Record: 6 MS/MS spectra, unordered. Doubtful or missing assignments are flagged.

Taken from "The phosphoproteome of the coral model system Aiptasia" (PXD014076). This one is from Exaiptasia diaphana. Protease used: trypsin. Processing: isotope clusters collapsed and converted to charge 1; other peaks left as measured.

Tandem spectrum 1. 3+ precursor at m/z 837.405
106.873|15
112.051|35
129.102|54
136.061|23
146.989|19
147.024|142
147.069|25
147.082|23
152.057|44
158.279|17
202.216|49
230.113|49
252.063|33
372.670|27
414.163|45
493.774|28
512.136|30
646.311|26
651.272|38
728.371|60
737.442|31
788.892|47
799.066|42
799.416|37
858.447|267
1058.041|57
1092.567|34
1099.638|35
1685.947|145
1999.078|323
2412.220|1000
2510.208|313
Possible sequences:
1) TQS[Phospho]DPTDPDKFVLKPMLANQGK: 85%
2) something unlisted: 15%
Peak assignments:
858.45	y8
493.77	y9(2+)
1099.64	y10
737.44	y13(2+)
1685.95	y15
1999.08	y18
230.11	b2
512.14	b4
129.10	y1-H2O
414.16	b4-H3PO4
2510.21	precursor

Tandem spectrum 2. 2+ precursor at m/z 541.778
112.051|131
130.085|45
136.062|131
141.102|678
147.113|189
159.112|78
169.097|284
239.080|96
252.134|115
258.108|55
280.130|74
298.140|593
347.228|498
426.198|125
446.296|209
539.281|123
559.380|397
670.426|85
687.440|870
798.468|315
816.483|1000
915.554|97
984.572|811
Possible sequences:
1) S[Phospho]VEQLVTVK: 99%
Peak assignments:
147.11	y1
347.23	y3
446.30	y4
559.38	y5
687.44	y6
816.48	y7
915.55	y8
130.09	y1-NH3
798.47	y7-H2O
169.10	b2-H3PO4
298.14	b3-H3PO4
426.20	b4-H3PO4
539.28	b5-H3PO4
239.08	a2
258.11	int(EQ)

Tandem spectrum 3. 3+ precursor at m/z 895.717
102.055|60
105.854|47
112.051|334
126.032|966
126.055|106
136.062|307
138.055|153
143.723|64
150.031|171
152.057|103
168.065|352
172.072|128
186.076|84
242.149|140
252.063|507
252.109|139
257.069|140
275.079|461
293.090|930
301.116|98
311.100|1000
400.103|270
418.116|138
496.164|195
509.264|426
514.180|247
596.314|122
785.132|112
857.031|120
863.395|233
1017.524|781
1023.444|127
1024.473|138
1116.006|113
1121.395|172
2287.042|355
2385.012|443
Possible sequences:
1) NGEGENS[Phospho]EAERQDTAPSIDESTLR: 35%
2) NGEGENSEAERQDT[Phospho]APSIDESTLR: 20%
3) something unlisted: 45%
The site of the modification is ambiguous.
Peak assignments, taking the likeliest candidate:
1017.52	y9
509.26	y9(2+)
2385.01	y21
172.07	b2
301.12	b3
2287.04	y21-H3PO4
102.06	imm. E

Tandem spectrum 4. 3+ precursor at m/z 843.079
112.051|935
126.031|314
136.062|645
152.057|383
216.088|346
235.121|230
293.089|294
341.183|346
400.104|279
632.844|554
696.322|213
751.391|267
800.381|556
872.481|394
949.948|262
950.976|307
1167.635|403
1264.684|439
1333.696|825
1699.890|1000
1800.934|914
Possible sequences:
1) ADSLLETPTPAS[Phospho]PPPTPATEEVVK: 85%
2) something unlisted: 15%
Peak assignments:
872.48	y8
1167.64	y11
1264.68	y12
632.84	y12(2+)
800.38	y15(2+)
949.95	y18(2+)
1333.70	y13-H3PO4
751.39	y15-H3PO4(2+)
1699.89	y17-H3PO4
1800.93	y18-H3PO4

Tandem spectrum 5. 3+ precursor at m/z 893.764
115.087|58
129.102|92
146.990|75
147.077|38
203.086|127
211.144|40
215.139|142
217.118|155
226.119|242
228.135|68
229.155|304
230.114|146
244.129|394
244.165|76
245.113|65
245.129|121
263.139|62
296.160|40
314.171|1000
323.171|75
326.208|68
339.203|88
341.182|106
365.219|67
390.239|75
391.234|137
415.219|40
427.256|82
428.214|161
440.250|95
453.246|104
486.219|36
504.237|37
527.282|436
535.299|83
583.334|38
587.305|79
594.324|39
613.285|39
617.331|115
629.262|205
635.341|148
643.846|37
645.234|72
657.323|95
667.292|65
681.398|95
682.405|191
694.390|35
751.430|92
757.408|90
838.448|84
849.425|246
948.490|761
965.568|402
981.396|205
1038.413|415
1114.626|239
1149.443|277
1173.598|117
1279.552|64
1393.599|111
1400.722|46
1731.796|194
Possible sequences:
1) AVHNIGGAEVPQINIQGPEGTDGT[Phospho]PK: 65%
2) AVHNIGGAEVPQINIQGPEGT[Phospho]DGTPK: 20%
The site of the modification is ambiguous.
Peak assignments, taking the likeliest candidate:
244.17	y2
981.40	y9
1038.41	y10
1279.55	y12
1393.60	y13
1731.80	y16
535.30	b5
849.43	b9
948.49	b10
1173.60	b12
587.31	b12(2+)
643.85	b13(2+)
1400.72	b14
757.41	b15(2+)
129.10	y1-H2O
657.32	y7-H3PO4
1149.44	y11-NH3
228.14	int(IGG)
339.20	int(PQI)
453.25	int(PQIN)
694.39	int(PQINIQ)

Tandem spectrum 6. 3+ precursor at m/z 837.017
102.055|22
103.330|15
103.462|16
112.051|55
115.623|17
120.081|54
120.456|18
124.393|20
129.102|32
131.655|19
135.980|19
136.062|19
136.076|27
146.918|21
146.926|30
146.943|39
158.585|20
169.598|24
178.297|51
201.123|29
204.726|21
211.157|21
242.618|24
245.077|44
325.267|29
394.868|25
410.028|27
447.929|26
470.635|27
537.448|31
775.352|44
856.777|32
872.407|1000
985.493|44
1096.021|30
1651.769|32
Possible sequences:
1) TQSYDGTAFEES[Phospho]QLPPGWEMR: 20%
2) TQSY[Phospho]DGTAFEESQLPPGWEMR: 15%
3) TQS[Phospho]YDGTAFEESQLPPGWEMR: 10%
4) TQSYDGT[Phospho]AFEESQLPPGWEMR: 10%
5) something unlisted: 45%
The site of the modification is ambiguous.
Peak assignments, taking the likeliest candidate:
775.35	y6
872.41	y7
985.49	y8
102.06	imm. E
120.08	imm. F
136.08	imm. Y